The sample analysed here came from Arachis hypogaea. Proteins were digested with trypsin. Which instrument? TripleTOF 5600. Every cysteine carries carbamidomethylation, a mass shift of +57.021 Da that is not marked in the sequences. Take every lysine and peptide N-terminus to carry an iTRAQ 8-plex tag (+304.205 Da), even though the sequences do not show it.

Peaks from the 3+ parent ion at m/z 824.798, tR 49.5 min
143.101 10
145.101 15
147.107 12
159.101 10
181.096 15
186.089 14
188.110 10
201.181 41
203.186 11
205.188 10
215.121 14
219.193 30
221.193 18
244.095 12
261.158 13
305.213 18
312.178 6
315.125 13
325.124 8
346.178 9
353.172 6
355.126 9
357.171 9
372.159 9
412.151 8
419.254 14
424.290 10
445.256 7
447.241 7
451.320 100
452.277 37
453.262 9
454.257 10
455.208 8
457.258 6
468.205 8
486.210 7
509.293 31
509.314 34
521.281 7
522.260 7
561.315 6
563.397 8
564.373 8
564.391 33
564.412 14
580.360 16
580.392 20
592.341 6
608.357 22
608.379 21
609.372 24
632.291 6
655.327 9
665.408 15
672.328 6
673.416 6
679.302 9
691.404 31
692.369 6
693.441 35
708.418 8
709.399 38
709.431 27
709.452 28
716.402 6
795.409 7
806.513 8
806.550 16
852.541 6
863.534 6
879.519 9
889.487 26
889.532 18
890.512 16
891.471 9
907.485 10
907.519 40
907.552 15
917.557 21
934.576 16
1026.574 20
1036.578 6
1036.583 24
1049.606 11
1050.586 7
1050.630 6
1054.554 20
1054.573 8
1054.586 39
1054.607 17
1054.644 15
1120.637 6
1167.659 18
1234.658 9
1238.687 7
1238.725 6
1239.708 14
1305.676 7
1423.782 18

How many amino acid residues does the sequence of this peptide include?
17 amino acid residues.

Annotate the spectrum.
305.213 (whole tag) | 424.290 (a1) | 451.320 (y1) | 452.277 (b1) | 509.293 (b2) | 564.412 (y2) | 608.379 (b3) | 691.404 (b4-H2O) | 693.441 (y3) | 709.431 (b4) | 806.513 (y4) | 879.519 (a6) | 907.519 (b6) | 917.557 (y5-NH3) | 934.576 (y5) | 1036.578 (b7-H2O) | 1049.606 (y6) | 1054.586 (b7) | 1120.637 (y7) | 1167.659 (b8) | 1238.725 (b9) | 1423.782 (b11)

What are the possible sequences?
FGVTPTFLANADQLEIK
Confidence in the match: very high

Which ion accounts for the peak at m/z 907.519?
m/z 907.519 is b6: the first 6 residues (FGVTPT), charge 1+.

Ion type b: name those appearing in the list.
b1, b2, b3, b4, b6, b7, b8, b9 and b11.